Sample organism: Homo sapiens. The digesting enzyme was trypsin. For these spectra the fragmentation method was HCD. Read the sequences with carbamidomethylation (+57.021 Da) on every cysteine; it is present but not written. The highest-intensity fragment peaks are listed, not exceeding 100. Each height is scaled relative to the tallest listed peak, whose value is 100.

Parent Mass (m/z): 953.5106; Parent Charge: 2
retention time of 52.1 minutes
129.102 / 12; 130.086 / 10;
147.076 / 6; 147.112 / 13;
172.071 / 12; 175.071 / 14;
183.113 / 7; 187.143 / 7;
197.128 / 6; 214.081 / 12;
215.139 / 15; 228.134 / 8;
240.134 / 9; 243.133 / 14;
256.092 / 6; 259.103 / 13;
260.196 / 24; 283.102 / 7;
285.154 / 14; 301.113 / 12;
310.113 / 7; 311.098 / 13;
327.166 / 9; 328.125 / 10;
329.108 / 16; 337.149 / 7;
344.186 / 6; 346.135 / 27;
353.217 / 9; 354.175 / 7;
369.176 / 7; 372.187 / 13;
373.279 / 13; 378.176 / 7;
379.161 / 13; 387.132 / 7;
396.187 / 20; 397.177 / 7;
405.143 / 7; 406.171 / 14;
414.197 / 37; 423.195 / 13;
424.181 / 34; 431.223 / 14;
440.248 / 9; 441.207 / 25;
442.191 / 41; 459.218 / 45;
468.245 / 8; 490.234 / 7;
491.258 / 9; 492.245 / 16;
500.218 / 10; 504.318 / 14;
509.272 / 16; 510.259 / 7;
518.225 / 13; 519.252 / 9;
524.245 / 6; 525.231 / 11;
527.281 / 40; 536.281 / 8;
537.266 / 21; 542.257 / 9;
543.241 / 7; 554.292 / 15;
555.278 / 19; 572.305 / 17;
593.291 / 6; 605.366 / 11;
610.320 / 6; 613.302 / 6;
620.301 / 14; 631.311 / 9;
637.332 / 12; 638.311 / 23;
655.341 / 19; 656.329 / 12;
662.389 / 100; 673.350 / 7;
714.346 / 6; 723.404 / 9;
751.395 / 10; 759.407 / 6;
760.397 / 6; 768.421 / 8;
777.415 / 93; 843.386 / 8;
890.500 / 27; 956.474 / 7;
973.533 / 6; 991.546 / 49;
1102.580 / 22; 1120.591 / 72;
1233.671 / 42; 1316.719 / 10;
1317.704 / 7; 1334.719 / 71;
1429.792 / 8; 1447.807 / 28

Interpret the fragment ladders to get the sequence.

The precursor's neutral mass is 1905.007 Da, given m/z 953.5106 and charge 2+.

From the C-terminus, the y series, with water plus one proton (19.018) as its origin:
y1 147.112: +128.094 = K
y2 260.196: +113.084 = L/I
y3 373.279: +113.083 = L/I
y4 504.318: +131.039 = M
y5 605.366: +101.048 = T
y6 662.389: +57.023 = G
y7 777.415: +115.026 = perhaps D
y8 890.500: +113.085 = L/I
y9 991.546: +101.046 = T
y10 1120.591: +129.045 = E
y11 1233.671: +113.080 = L/I
y12 1334.719: +101.048 = T
y13 1447.807: +113.088 = L/I
MH+ exceeds the last y ion by 458.21, corresponding to a stretch of undetermined residues

b ions in order from the N-terminus, measured from a proton (1.007):
b2 175.071: +174.064 = perhaps S + S
b4 346.135: +171.064 = possibly G + N
b5 459.218: +113.083 = L/I
b6 572.305: +113.087 = L/I
b7 673.350: +101.045 = T

From these steps alone: {174.064}{171.064}LLTLETL{115.026}GTMLLK. L = Leu or Ile.

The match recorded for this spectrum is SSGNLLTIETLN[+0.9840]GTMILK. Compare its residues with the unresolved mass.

174.064 = SS (calculated 174.064)
171.064 = GN (calculated 171.064)
115.026 = N[+0.9840] (calculated 115.027)
Calculated mass 1905.013 Da; observed 1905.007 Da.

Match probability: 99%
Fragment matches:
147.112: y1
260.196: y2
373.279: y3
504.318: y4
605.366: y5
662.389: y6
777.415: y7
890.500: y8
991.546: y9
1120.591: y10
1233.671: y11
1334.719: y12
1447.807: y13
175.071: b2
346.135: b4
459.218: b5
572.305: b6
673.350: b7
129.102: y1-H2O
130.086: y1-NH3
759.407: y7-H2O
973.533: y9-H2O
1102.580: y10-H2O
1316.719: y12-H2O
1317.704: y12-NH3
1429.792: y13-H2O
214.081: b3-H2O
328.125: b4-H2O
329.108: b4-NH3
441.207: b5-H2O
442.191: b5-NH3
554.292: b6-H2O
555.278: b6-NH3
655.341: b7-H2O
656.329: b7-NH3
768.421: b8-H2O
147.076: a2
431.223: a5
172.071: internal GN
187.143: internal LT-CO
197.128: internal LT-H2O
215.139: internal LT
228.134: internal NL
243.133: internal IE
259.103: internal SGN
285.154: internal GNL
372.187: internal SGNL
405.143: internal N[+0.9840]GTM